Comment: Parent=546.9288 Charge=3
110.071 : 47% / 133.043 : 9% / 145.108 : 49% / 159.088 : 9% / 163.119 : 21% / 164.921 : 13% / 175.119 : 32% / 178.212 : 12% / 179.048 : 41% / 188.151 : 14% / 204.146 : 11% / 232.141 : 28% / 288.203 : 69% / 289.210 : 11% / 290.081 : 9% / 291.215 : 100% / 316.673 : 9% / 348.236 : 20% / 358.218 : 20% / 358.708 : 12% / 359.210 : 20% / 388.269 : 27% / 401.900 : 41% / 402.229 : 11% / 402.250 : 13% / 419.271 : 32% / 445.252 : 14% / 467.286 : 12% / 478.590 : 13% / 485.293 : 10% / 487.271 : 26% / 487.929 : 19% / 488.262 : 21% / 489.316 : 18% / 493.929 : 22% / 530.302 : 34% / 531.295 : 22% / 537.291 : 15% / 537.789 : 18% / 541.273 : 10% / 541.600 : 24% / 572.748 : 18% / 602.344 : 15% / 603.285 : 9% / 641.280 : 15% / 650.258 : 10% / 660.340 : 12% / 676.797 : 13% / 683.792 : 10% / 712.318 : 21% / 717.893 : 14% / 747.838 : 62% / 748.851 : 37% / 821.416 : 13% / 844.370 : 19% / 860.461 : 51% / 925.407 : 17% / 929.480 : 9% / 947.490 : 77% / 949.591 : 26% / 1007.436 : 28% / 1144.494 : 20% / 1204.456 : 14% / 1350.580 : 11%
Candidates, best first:
1. [iTRAQ4plex]-AAAHHYGAQC[Carbamidomethyl]DK[iTRAQ4plex] and a sodium ion in place of a proton (+21.982 Da), position not fixed by the fragments (prob. 0.90)
Protein match: NADH dehydrogenase [ubiquinone] 1 alpha subcomplex subunit 8 (Ndufa8, Q9DCJ5)
Protein's organism: Mus musculus
Precursor neutral mass: 1637.765 Da
Fragment assignments:
m/z 110.07: immonium H
m/z 133.04: immonium C(cam)
m/z 145.11: whole tag
m/z 188.15: a1
m/z 291.22: y1
m/z 316.67: b5++
m/z 358.22: b3
m/z 572.75: y8++
m/z 641.28: y9++
m/z 676.80: y10++
m/z 712.32: y11++
m/z 844.37: y6
m/z 1007.44: y7
m/z 1144.49: y8

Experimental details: The sample comes from Mus musculus. Sample conditions: material: sperm; itraq mix: Cmtm4 knockout and wild type. The digest was prepared with trypsin. For these measurements the instrument was Q Exactive.